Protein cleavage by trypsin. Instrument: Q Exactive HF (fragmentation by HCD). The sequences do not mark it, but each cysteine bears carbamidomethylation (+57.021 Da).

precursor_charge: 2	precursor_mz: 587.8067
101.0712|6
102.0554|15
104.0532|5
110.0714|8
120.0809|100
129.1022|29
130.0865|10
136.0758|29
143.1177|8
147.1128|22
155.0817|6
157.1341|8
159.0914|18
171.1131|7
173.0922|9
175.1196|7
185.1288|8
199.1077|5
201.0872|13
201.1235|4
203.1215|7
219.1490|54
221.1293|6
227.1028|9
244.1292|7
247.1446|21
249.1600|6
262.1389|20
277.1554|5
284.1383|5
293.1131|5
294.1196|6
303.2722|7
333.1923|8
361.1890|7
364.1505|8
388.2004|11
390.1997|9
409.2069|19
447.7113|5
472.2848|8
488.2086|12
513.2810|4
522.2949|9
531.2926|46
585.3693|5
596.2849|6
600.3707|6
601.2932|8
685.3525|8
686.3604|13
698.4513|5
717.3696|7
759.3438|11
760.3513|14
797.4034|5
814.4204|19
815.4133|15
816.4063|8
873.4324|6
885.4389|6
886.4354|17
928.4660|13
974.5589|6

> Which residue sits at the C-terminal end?
K, lysine.

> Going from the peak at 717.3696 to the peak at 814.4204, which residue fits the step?
Spacing 97.0508 -> proline (P), residue mass 97.0528.

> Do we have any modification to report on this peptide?
None to report.

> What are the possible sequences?
FVNPWPTWK (confidence 99%)

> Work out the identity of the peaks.
120.0809 imm. F
129.1022 y1-H2O+
130.0865 y1-NH3+
147.1128 y1+
159.0914 imm. W
171.1131 int PT-CO
199.1077 int PT
219.1490 a2+
247.1446 b2+
284.1383 int PW
333.1923 y2+
361.1890 b3+
513.2810 y4-H2O+
531.2926 y4+
717.3696 y5+
797.4034 y6-NH3+
814.4204 y6+
928.4660 y7+

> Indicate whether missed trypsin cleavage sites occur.
There are none.